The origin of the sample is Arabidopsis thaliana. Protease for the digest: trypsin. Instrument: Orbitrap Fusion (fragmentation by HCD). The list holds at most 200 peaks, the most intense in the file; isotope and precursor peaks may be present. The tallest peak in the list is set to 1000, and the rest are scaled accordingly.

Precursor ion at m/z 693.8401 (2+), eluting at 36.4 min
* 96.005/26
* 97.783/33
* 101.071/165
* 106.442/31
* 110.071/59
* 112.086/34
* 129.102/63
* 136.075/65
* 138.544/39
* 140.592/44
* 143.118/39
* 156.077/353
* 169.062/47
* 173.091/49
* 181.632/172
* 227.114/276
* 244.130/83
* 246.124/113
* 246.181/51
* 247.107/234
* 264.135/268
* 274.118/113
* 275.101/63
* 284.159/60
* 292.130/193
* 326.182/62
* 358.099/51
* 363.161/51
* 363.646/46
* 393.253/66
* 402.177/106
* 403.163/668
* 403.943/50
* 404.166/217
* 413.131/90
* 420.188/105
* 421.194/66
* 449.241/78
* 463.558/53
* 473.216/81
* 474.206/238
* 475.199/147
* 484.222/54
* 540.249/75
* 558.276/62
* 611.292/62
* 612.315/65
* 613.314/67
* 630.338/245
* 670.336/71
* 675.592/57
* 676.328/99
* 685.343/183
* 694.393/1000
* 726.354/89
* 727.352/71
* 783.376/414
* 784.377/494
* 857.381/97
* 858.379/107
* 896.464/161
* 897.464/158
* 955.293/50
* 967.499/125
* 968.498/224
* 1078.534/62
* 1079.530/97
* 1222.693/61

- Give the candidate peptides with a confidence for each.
  QYQALGGGANTVAH
Conf.: near certain, 99%

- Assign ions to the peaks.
  101.071 a1
110.071 imm. H
136.075 imm. Y
156.077 y1
227.114 y2
264.135 a2
274.118 b2-H2O
275.101 b2-NH3
292.130 b2
326.182 y3
402.177 b3-H2O
403.163 b3-NH3
404.166 b3-NH3+i
420.188 b3
473.216 b4-H2O
474.206 b4-NH3
612.315 y6
726.354 y8
727.352 y8+i
783.376 y9
896.464 y10
897.464 y10+i
967.499 y11
1078.534 y12-NH3